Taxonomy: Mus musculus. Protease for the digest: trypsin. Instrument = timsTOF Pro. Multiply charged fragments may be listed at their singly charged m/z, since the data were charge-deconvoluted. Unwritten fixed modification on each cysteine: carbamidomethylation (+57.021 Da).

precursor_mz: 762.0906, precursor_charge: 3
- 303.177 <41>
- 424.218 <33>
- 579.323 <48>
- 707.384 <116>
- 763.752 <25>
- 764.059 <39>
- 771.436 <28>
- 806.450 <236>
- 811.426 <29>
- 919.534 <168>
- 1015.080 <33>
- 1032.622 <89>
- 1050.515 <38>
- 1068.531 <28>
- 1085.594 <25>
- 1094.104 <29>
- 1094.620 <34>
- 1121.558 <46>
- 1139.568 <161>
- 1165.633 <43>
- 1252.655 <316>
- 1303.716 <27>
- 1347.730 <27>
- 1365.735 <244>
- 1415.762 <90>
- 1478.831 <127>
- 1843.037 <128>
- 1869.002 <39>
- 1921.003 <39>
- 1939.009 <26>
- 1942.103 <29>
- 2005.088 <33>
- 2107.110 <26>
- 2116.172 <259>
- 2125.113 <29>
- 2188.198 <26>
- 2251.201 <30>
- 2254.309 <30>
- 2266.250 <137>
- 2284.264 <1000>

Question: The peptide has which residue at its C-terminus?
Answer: The residue is arginine (R).

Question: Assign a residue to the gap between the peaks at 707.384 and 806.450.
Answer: They sit 99.066 apart, and that matches valine (V) (residue mass 99.068).

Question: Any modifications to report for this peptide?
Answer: No modification to report.

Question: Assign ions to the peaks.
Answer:
y2 +QR: 303.177
y4 +YL: 579.323
y5 +Q: 707.384
y6 +V: 806.450
y7 +I: 919.534
y8 +L: 1032.622
y13^2: 771.436
y16 +STL: 1843.037
y17 +V: 1942.103
y18^2 +S: 1015.080
y19 +S: 2116.172
y20^2 +A: 1094.104
b11: 1068.531
b12 +A: 1139.568
b13 +I: 1252.655
b14 +L: 1365.735
b15 +I: 1478.831
b18 +VQY: 1869.002
y20-NH3^2: 1085.594
b5-H2O: 424.218
b11-H2O: 1050.515
b12-H2O: 1121.558
b14-H2O: 1347.730
prec: 2284.264

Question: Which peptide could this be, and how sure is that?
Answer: PASSVSTLSHTAILIVQYLQR [0.99]

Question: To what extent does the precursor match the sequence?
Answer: The theoretical value, m/z 762.0935, yields a relative error of -3.8 ppm.

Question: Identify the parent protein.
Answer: Midasin (Mdn1, A2ANY6), residues 2354 to 2374.

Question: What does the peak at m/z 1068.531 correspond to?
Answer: The peak at m/z 1068.531 is b11: the first 11 residues (PASSVSTLSHT), charge 1+.

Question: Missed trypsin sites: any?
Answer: No missed cleavages.